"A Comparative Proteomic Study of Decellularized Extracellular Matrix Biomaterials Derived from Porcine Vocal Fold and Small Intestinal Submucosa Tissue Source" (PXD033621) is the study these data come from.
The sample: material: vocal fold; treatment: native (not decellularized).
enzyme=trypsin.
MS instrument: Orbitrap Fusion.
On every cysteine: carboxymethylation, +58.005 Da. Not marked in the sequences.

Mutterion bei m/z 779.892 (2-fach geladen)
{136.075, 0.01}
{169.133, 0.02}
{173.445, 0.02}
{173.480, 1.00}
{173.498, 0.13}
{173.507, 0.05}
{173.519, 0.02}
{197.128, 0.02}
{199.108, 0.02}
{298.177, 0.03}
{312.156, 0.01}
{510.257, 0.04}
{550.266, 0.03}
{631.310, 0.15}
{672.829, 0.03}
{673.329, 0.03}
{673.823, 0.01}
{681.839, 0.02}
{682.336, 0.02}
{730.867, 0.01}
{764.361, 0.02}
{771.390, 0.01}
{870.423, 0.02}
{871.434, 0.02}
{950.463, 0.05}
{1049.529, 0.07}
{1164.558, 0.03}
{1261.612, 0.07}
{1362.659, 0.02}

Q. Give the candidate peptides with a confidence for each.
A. VPTPDVSVVDLTCR (confidence 99%)

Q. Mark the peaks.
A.
- 550.266: y4
- 764.361: y6
- 950.463: y8
- 1049.529: y9
- 1164.558: y10
- 1261.612: y11
- 631.310: y11++
- 1362.659: y12
- 681.839: y12++
- 197.128: b2
- 298.177: b3
- 510.257: b5
- 672.829: y12-H2O++
- 169.133: a2
- 312.156: internal PDV
- 673.329: y12-H2O++ isotope
- 682.336: y12++ isotope

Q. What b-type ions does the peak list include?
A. b2, b3 and b5.

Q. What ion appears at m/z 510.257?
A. m/z 510.257 is identified as b5, representing the first 5 residues (VPTPD), charge 1+.

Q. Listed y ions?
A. y4, y6, y8, y9, y10, y11 and y12.

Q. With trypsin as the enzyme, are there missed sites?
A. Count: 0.